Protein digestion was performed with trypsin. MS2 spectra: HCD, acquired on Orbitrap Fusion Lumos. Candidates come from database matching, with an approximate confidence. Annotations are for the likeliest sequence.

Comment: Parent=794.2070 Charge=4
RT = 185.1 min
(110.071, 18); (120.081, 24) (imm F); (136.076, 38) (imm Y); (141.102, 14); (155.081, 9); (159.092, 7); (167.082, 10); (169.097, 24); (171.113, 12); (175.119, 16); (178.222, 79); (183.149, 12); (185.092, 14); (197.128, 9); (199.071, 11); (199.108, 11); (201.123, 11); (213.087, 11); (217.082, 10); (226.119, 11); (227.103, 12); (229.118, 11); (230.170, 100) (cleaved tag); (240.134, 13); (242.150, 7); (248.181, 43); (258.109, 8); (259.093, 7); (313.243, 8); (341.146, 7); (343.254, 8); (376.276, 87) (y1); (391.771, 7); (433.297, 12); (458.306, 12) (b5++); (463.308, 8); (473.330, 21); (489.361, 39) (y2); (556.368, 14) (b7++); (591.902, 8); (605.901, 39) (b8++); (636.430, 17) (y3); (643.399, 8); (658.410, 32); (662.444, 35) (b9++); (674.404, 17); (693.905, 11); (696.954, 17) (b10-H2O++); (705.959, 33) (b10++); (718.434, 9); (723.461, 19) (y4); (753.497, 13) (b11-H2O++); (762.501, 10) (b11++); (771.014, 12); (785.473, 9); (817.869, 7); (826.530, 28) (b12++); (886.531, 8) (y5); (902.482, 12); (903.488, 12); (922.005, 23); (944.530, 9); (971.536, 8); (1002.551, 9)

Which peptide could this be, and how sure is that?
(tmt)-GLASK(tmt)PVVLSLQQYDTEYSFLK(tmt) (99%)

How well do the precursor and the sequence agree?
The calculated m/z equals 794.2071; accordingly, the error equals -0.1 ppm.

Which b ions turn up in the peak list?
b5, b7, b8, b9, b10, b11 and b12.

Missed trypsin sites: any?
It has none.